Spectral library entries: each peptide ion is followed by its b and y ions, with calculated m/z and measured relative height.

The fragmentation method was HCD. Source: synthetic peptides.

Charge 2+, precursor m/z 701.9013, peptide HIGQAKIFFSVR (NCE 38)
175.119 250 "y1"
251.150 440 "b2"
274.187 30 "y2"
308.172 30 "b3"
361.219 30 "y3"
436.230 50 "b4"
484.290 20 "y8(2+)"
507.267 30 "b5"
508.288 70 "y4"
576.830 60 "y10(2+)"
633.372 40 "y11(2+)"
635.362 20 "b6"
655.356 170 "y5"
768.440 210 "y6"
896.535 140 "y7"
967.572 190 "y8"
1095.631 60 "y9"
1152.652 1000 "y10"
1265.736 170 "y11"

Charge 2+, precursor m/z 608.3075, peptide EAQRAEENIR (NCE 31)
175.119 670 "y1"
288.203 90 "y2"
402.246 310 "y3"
464.710 90 "b8(2+)"
485.247 160 "b4"
508.268 140 "y8(2+)"
531.289 320 "y4"
543.786 1000 "y9(2+)"
556.284 80 "b5"
660.331 210 "y5"
685.326 260 "b6"
731.368 440 "y6"
814.369 200 "b7"
928.412 270 "b8"
1041.496 200 "b9"

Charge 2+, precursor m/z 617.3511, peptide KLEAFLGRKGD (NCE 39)
242.186 154 "b2"
319.161 212 "y3"
371.229 77 "b3"
396.722 38 "y7(2+)"
432.240 38 "y8(2+)"
442.266 38 "b4"
475.262 58 "y4"
496.762 19 "y9(2+)"
532.284 404 "y5"
553.304 19 "y10(2+)"
589.334 38 "b5"
645.368 404 "y6"
792.436 462 "y7"
863.473 788 "y8"
915.541 38 "b8"
992.516 1000 "y9"
1105.600 558 "y10"

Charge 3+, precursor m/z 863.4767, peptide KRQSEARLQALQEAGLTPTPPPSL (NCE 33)
219.134 40 "y2"
285.203 20 "b2"
316.187 210 "y3"
413.239 760 "y4"
510.292 1000 "y5"
549.312 10 "b9(2+)"
629.337 50 "b5"
641.373 10 "b11(2+)"
705.402 30 "b12(2+)"
769.924 100 "b13(2+)"
805.442 30 "b14(2+)"
833.953 120 "b15(2+)"
890.495 130 "b16(2+)"
941.019 140 "b17(2+)"
980.547 10 "y19(2+)"
989.545 20 "b18(2+)"
1040.069 250 "b19(2+)"
1088.595 10 "b20(2+)"

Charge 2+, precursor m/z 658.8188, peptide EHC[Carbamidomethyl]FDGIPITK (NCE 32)
147.113 220 "y1"
248.160 550 "y2"
267.109 640 "b2"
361.245 50 "y3"
427.139 220 "b3"
430.174 10 "b7(2+)"
458.297 1000 "y4"
478.700 20 "b8(2+)"
525.768 20 "y9(2+)"
571.381 20 "y5"
574.208 20 "b4"
594.298 160 "y10(2+)"
628.403 140 "y6"
689.235 30 "b5"
743.430 130 "y7"
746.256 80 "b6"
859.340 300 "b7"
890.498 170 "y8"
956.393 30 "b8"
1050.529 260 "y9"
1069.477 40 "b9"
1170.525 20 "b10"

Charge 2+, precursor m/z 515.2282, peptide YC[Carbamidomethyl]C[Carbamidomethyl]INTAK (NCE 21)
147.113 70 "y1"
218.150 50 "y2"
319.198 60 "y3"
324.101 520 "b2"
353.681 10 "y6(2+)"
433.241 120 "y4"
433.697 280 "y7(2+)"
484.132 80 "b3"
546.325 140 "y5"
597.216 40 "b4"
706.355 1000 "y6"
711.259 10 "b5"
812.307 20 "b6"
866.386 220 "y7"

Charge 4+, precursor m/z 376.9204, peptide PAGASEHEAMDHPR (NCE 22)
169.097 174 "b2"
175.119 87 "y1"
205.119 174 "y3(2+)"
272.172 696 "y2"
297.156 43 "b4"
325.648 130 "b7(2+)"
331.484 261 "y8(3+)"
363.671 130 "y6(2+)"
390.170 87 "b8(2+)"
403.509 174 "y10(3+)"
409.231 174 "y3"
411.837 217 "b12(3+)"
425.688 130 "b9(2+)"
427.188 217 "y11(3+)"
428.193 174 "y7(2+)"
446.195 1000 "y12(3+)"
469.874 957 "y13(3+)"
496.722 217 "y8(2+)"
513.230 43 "b6"
524.258 87 "y4"
548.722 391 "b11(2+)"
561.243 43 "y9(2+)"
604.759 348 "y10(2+)"
640.278 217 "y11(2+)"
655.298 43 "y5"
668.789 435 "y12(2+)"
726.335 43 "y6"

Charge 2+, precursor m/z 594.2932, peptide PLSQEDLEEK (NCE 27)
147.113 158 "y1"
211.144 342 "b2"
276.155 105 "y2"
298.176 79 "b3"
405.198 53 "y3"
518.282 105 "y4"
555.277 53 "b5"
633.309 79 "y5"
670.304 79 "b6"
762.352 105 "y6"
890.410 105 "y7"
912.431 79 "b8"
977.442 1000 "y8"
1041.474 26 "b9"
1090.526 211 "y9"

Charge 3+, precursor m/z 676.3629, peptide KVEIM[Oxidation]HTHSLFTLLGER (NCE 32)
175.119 413 "y1"
228.171 143 "b2"
357.213 127 "b3"
361.183 302 "y3"
377.699 32 "b6(2+)"
428.223 32 "b7(2+)"
474.267 413 "y4"
496.753 175 "b8(2+)"
540.269 254 "b9(2+)"
586.825 254 "y10(2+)"
587.351 397 "y5"
596.811 143 "b10(2+)"
637.349 127 "y11(2+)"
670.345 492 "b11(2+)"
688.399 746 "y6"
705.878 143 "y12(2+)"
720.869 48 "b12(2+)"
754.392 95 "b6"
779.396 159 "y13(2+)"
835.467 968 "y7"
835.938 191 "y14(2+)"
855.439 48 "b7"
900.459 572 "y15(2+)"
948.551 524 "y8"
949.993 381 "y16(2+)"
1035.583 1000 "y9"
1172.642 333 "y10"
1273.690 159 "y11"
1410.749 32 "y12"

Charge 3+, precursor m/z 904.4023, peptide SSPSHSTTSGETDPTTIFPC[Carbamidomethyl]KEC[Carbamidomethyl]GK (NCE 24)
147.113 43 "y1"
204.134 86 "y2"
364.165 108 "y3"
439.697 237 "y7(2+)"
493.208 86 "y4"
496.215 140 "b5"
513.231 237 "y8(2+)"
583.247 118 "b6"
620.297 108 "y10(2+)"
621.302 65 "y5"
637.760 75 "b13(2+)"
684.295 65 "b7"
719.347 946 "y12(2+)"
736.810 65 "b15(2+)"
776.860 65 "y13(2+)"
785.342 344 "b8"
787.334 86 "b16(2+)"
827.384 97 "y14(2+)"
843.876 75 "b17(2+)"
878.386 1000 "y7"
920.416 54 "y16(2+)"
963.932 183 "y17(2+)"
1014.456 65 "y18(2+)"
1025.454 505 "y8"
1064.980 129 "y19(2+)"
1108.496 226 "y20(2+)"
1110.000 172 "b21(2+)"
1138.538 151 "y9"
1269.068 65 "y23(2+)"
1274.513 624 "b13"
1283.047 65 "b24(2+)"
1437.687 75 "y12"

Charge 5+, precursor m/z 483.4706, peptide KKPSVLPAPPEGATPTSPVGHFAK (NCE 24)
129.102 60 "b2(2+)"
147.113 30 "y1"
218.150 20 "y2"
257.197 30 "b2"
306.864 30 "b9(3+)"
327.221 150 "b6(2+)"
339.215 20 "b10(3+)"
347.522 340 "y10(3+)"
365.218 30 "y3"
375.747 80 "b7(2+)"
378.214 180 "y7(2+)"
381.205 90 "y11(3+)"
382.229 20 "b11(3+)"
401.236 30 "b12(3+)"
411.266 700 "b8(2+)"
421.730 100 "y8(2+)"
441.282 10 "b4"
458.598 10 "b14(3+)"
459.792 210 "b9(2+)"
472.253 60 "y9(2+)"
502.277 10 "y4"
508.319 70 "b10(2+)"
520.780 1000 "y10(2+)"
531.607 110 "y16(3+)"
540.350 80 "b5"
559.299 90 "y5"
571.304 160 "y11(2+)"
572.840 70 "b11(2+)"
587.637 10 "y18(3+)"
601.351 340 "b12(2+)"
606.822 10 "y12(2+)"
635.333 110 "y13(2+)"
636.869 430 "b13(2+)"
653.434 180 "b6"
658.367 30 "y6"
687.393 70 "b14(2+)"
699.854 50 "y14(2+)"
748.381 180 "y15(2+)"
750.487 10 "b7"
755.420 280 "y7"
756.411 100 "b23(3+)"
796.907 30 "y16(2+)"
821.524 80 "b8"
842.452 200 "y8"
918.577 10 "b9"
943.500 90 "y9"
1040.552 110 "y10"

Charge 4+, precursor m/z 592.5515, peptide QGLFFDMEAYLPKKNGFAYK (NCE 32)
147.113 260 "y1"
186.087 80 "b2"
299.171 270 "b3"
310.176 120 "y2"
319.184 50 "y8(3+)"
381.213 70 "y3"
446.240 140 "b4"
467.263 40 "y12(3+)"
478.272 60 "y8(2+)"
526.798 1000 "y9(2+)"
583.340 370 "y10(2+)"
585.303 110 "y5"
664.872 360 "y11(2+)"
699.346 130 "y6"
700.390 720 "y12(2+)"
708.335 250 "b6"
764.912 640 "y13(2+)"
827.441 190 "y7"
830.432 340 "y14(2+)"
887.945 360 "y15(2+)"
955.536 60 "y8"
961.479 100 "y16(2+)"
1029.511 80 "b18(2+)"
1052.589 570 "y9"
1165.673 50 "y10"